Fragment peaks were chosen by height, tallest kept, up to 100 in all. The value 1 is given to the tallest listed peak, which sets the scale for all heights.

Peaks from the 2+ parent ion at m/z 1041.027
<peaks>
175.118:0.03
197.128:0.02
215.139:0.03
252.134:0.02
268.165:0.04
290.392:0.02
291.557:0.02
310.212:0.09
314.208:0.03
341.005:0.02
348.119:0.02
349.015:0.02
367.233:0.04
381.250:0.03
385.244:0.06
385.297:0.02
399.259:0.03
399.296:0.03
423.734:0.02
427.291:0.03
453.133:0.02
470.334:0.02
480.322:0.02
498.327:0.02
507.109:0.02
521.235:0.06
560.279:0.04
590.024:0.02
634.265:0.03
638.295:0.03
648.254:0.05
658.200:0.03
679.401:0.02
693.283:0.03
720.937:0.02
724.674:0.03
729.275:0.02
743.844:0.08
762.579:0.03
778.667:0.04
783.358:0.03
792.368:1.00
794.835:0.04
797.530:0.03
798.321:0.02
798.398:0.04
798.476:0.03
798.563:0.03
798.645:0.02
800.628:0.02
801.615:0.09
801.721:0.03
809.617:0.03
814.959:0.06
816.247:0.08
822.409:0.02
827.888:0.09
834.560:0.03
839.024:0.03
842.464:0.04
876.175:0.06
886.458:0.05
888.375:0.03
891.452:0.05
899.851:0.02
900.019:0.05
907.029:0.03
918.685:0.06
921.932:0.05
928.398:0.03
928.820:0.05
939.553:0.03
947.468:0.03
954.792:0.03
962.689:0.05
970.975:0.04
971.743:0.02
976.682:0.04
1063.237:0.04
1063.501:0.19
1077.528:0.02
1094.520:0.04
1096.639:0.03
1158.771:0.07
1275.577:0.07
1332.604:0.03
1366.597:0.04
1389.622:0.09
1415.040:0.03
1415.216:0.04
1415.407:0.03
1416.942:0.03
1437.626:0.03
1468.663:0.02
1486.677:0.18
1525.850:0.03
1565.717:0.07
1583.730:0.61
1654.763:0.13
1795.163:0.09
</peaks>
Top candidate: LTLVAPPGGPN(deam)GDSSGGTQGVAK
Assignment confidence: high
PTMs: deamidation on N11; Calculated monoisotopic mass: 2080.0437 Da; Bond coverage: 9 of 22; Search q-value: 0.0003; Observed mass: 2080.039 Da
Assignments:
ion	m/z
b2-H2O	197.128
b2	215.139
internal PPG	252.134
internal VAP	268.165
b3-H2O	310.212
internal TLV	314.208
internal LVAP	381.250
internal TLVA	385.244
a4	399.296
b4	427.291
a5	470.334
b5-H2O	480.322
b5	498.327
internal PPGGPN(deam)	521.235
y14 2+	638.295
y17 2+	743.844
y18-H2O 2+	783.358
y18 2+	792.368
y19 2+	827.888
y10	891.452
y12	1063.501
y14	1275.577
y15	1332.604
y16	1389.622
y17-H2O	1468.663
y17	1486.677
y18-H2O	1565.717
y18	1583.730
y19	1654.763

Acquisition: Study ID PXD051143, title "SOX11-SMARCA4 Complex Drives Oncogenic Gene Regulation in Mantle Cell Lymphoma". The sample is from Homo sapiens. Sample conditions: strain: JVM2; material: nuclear protein extract; genotype: BioID2-SOX11 fusion; treatment: doxycycline 0.1 ug/mL and biotin 50 uM; time: 24 h; extract: streptavidin pull-down of biotinylated proteins. Proteolytic enzyme: trypsin. Fragment spectra were generated by HCD and measured on Orbitrap Fusion Lumos.